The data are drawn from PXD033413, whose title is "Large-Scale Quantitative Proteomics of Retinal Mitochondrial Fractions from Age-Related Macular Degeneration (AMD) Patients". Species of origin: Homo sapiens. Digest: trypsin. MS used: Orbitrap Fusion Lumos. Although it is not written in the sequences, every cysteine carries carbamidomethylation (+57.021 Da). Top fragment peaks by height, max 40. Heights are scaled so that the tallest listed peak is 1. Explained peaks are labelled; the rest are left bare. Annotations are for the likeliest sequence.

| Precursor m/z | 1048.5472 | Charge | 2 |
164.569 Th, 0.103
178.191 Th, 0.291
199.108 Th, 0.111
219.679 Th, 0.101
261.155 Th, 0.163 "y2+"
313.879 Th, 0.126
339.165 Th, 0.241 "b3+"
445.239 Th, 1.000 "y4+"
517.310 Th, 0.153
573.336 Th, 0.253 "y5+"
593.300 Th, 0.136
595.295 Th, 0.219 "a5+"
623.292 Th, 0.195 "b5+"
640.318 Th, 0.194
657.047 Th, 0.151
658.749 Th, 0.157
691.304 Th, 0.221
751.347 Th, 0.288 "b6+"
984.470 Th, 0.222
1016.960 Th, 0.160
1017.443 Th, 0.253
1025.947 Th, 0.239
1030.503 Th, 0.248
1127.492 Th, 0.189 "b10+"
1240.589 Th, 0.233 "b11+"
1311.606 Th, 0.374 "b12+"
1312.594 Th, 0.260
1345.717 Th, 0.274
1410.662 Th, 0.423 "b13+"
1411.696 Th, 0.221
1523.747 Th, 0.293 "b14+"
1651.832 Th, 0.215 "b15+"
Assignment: [Gln->pyro-Glu]-QVQFHQGFGDLAVLKPSNK
Conf.: 99%
Mods: cyclisation to pyroglutamate on the N-terminus
Explained intensity: 53%
Source protein: Unconventional myosin-Ie (MYO1E, Q12965)
Protein positions: 896-914
Species: Homo sapiens